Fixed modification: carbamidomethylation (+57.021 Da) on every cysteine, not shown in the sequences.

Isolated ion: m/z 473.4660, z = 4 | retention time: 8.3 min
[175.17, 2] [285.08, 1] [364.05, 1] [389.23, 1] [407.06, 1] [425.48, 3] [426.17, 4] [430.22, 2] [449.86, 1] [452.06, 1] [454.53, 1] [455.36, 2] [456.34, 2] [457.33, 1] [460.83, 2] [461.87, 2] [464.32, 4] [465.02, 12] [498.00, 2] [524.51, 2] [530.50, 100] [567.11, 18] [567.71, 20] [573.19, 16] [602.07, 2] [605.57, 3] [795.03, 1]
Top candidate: SSQPASDEQREEDREK
Match probability: 90%
PTMs: none
Matched intensity: 66%
Bonds covered: 3 of 15
Protein match: Uncharacterized protein (CGI_10018996, K1RWS4)
Protein positions: 393-408
Organism: Magallana gigas
Order taken from the database: P4-K16
Fragment ions:
175.17  b2
530.50  y13+++
567.11  y14-H2O+++
573.19  y14+++
602.07  y15+++

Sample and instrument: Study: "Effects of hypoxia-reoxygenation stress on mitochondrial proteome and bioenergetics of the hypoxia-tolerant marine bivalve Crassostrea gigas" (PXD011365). The sample was obtained from Magallana gigas. Sample conditions: material: gill mitochondria; extract: phosphoprotein-enriched mitochondrial proteins. enzyme=trypsin. Fragmentation = CID. Expect fragment mass errors of up to 0.5 m/z.